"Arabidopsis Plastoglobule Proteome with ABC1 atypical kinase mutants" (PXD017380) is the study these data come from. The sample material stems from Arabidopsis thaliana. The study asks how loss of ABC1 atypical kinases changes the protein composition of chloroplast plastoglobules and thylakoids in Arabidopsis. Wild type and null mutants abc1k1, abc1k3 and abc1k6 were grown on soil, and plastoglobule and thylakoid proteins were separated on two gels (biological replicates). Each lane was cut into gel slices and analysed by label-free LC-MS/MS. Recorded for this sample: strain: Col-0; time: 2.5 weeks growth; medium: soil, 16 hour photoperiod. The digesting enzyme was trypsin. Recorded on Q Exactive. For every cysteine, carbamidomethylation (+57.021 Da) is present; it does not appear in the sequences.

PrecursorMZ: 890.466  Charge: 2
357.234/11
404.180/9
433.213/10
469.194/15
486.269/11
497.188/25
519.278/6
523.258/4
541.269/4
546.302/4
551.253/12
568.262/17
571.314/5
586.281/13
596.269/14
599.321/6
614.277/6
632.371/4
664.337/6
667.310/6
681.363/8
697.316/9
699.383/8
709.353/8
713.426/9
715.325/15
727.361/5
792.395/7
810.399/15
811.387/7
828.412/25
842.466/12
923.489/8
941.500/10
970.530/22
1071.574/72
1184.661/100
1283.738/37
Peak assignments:
- 713.426: y6+
- 842.466: y7+ +E
- 970.530: y8+ +Q
- 1071.574: y9+ +T
- 1184.661: y10+ +L
- 1283.738: y11+ +V
- 596.269: b5+
- 709.353: b6+ +L
- 810.399: b7+ +T
- 792.395: b7-H2O+
- 681.363: a6+
- 433.213: int GEFV
Likeliest peptide: YGEFVLTQENIEIPK - high
PTMs: none
Molecular formula: C82H126N18O26
Backbone bonds with an ion: 6 of 14
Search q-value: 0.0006
Neutral mass: 1778.917 Da
Termini: one end was not made by the enzyme
Order taken from the database: Y1-F4, N10-K15